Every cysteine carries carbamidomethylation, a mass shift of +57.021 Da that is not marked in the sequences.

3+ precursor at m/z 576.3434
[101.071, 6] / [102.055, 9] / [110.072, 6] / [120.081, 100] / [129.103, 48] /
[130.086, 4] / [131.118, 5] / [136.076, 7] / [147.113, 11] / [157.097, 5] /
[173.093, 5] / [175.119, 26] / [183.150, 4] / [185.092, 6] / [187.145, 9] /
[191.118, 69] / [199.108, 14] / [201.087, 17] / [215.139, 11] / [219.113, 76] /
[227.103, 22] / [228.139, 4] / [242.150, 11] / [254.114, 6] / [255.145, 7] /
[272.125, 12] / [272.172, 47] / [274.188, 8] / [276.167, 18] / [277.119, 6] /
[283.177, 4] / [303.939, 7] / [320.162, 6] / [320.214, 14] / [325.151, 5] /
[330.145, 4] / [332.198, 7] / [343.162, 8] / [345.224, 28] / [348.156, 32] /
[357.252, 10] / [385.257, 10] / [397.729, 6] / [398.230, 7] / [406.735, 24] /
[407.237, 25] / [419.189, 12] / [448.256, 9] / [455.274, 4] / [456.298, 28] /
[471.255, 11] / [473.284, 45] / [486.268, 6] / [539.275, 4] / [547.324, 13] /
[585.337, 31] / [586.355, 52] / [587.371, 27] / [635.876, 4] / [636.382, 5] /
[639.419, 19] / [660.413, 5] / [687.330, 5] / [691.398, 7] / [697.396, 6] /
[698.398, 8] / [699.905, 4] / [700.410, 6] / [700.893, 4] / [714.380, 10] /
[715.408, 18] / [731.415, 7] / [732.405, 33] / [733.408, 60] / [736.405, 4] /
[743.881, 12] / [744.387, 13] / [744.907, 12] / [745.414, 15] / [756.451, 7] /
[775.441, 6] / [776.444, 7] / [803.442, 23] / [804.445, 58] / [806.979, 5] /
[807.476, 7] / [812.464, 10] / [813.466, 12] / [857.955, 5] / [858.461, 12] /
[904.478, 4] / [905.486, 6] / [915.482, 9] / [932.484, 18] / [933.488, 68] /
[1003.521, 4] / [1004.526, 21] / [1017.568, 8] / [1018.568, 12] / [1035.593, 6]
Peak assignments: [(101.071, "imm. Q"), (120.081, "imm. F"), (129.103, "y1-H2O+"), (130.086, "y1-NH3+"), (147.113, "y1+"), (187.145, "a2+"), (215.139, "b2+"), (320.214, "y6++"), (357.252, "y3+"), (635.876, "y12++"), (636.382, "y12++ M+1"), (639.419, "y6+"), (691.398, "y13-NH3++"), (699.905, "y13++"), (700.410, "y13++ M+1"), (756.451, "y14++"), (806.979, "y15++"), (807.476, "y15++ M+1")]
Interpretation: LTIQGLKDFAPGKPLK as its M+1 isotope [outside chance, 20%] or LTIQ[Deamidated]GLKDFAPGKPLK [outside chance, 15%]
Deamidation and a 13C precursor both add about 1 Da.
Observed mass: 1726.008 Da (M+1 peak)

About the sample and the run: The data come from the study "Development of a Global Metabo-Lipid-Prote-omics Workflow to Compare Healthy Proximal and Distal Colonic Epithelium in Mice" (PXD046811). Organism: Mus musculus. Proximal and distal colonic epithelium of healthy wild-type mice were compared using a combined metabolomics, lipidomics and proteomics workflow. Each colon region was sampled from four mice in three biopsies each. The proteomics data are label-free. The sample: genotype: wild type; health: healthy. Proteins were subjected to digestion with trypsin. Acquisition details: instrument Q Exactive HF-X, fragmentation HCD.